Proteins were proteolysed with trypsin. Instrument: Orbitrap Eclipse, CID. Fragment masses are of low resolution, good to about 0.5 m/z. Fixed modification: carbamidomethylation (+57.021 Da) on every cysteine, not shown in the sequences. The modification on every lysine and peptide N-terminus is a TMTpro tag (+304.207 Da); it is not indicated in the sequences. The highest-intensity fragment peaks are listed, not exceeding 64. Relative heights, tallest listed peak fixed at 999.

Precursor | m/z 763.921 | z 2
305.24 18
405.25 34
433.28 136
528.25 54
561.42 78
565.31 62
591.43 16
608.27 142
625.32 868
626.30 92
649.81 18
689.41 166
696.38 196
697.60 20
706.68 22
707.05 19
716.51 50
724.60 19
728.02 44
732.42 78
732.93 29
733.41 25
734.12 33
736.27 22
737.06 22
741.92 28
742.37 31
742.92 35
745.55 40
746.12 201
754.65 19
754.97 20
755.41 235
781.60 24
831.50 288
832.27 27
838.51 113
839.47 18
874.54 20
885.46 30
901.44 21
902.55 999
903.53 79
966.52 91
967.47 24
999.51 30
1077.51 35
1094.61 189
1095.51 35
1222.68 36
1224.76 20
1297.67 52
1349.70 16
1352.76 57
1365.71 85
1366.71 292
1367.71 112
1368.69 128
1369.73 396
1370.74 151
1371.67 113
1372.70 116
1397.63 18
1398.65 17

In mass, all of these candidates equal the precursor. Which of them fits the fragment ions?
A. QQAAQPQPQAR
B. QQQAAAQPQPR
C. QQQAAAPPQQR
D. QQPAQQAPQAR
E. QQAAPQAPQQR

C, which is QQQAAAPPQQR. b and y ion matches: 7 for A, 11 for B, 14 for C, 5 for D and 8 for E.

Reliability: 99%
Annotated peaks:
405.25 a_1
433.28 b_1
528.25 y_4
561.42 b_2
608.27 y_5-NH3
625.32 y_5
626.30 y_5 isotope
689.41 b_3
696.38 y_6
732.42 a_4
742.37 b_4-H2O
831.50 b_5
838.51 y_8
839.47 y_8 isotope
885.46 b_6-NH3
902.55 b_6
903.53 b_6 isotope
966.52 y_9
967.47 y_9 isotope
999.51 b_7
1077.51 y_10-NH3
1094.61 y_10
1095.51 y_10 isotope
1224.76 b_9
1352.76 b_10